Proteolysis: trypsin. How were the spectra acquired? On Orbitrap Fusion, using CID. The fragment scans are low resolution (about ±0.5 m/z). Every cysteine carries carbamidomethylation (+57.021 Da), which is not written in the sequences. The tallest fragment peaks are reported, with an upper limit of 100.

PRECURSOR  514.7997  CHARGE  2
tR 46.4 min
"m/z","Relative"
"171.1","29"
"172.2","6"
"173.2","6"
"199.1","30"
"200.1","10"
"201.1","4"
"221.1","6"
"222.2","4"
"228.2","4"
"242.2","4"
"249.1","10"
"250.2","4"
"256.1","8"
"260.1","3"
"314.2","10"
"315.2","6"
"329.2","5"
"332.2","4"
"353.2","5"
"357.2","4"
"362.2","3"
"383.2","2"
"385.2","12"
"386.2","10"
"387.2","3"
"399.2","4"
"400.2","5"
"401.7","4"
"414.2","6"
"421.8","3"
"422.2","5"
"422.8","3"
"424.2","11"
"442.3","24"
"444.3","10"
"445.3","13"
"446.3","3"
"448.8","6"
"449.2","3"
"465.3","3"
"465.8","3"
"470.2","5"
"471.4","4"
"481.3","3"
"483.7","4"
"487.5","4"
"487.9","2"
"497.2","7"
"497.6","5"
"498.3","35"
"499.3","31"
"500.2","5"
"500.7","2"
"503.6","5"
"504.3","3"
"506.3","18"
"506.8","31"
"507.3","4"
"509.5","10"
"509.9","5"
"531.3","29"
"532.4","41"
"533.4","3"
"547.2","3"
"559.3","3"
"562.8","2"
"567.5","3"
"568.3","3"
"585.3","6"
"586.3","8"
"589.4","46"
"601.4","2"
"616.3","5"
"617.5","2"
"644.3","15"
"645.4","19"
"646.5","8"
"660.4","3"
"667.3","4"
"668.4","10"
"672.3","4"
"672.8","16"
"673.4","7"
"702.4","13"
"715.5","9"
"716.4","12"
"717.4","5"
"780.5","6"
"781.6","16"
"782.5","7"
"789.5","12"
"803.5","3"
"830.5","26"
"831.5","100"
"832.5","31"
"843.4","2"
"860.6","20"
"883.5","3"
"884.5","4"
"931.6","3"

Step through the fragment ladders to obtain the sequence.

The neutral mass of the precursor (m/z 514.7997, 2+) is 1027.585 Da.

Starting from water plus a proton (19.018), the y series reads from the C-terminus:
y ion 444.3: +425.3 = a gap, left open
y ion 531.3: +87.0 = S
y ion 644.3: +113.0 = L/I
y ion 715.5: +71.2 = A
y ion 830.5: +115.0 = D
Taking the last y ion from MH+ leaves 198.1 = possibly P + T, or V + V (order not shown)

b series (read from the N-terminus; start 1.007, a proton):
b2 199.1: +198.1 = possibly P + T, or V + V (order not shown)
b3 314.2: +115.1 = D
b4 385.2: +71.0 = A
b5 498.3: +113.1 = L/I
b6 585.3: +87.0 = S
From the last b ion to the whole peptide (MH+, less water): 425.3 = a gap, left open

These steps get as far as [198.1 Da]DALS[425.3 Da], leaving the gaps open. Any L could be I.

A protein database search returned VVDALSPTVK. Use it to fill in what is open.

Gap 198.1 -> VV (198.137)
Gap 425.3 -> PTVK (425.264)
Its calculated mass is 1027.591 Da, and the precursor gives 1027.585.

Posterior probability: 99%
Fragment annotation: 171.1 -> a2; 199.1 -> b2; 228.2 -> y2-H2O; 314.2 -> b3; 329.2 -> y3-H2O; 357.2 -> a4; 385.2 -> b4; 444.3 -> y4; 498.3 -> b5; 506.8 -> parent-NH3^2; 531.3 -> y5; 585.3 -> b6; 644.3 -> y6; 715.5 -> y7; 830.5 -> y8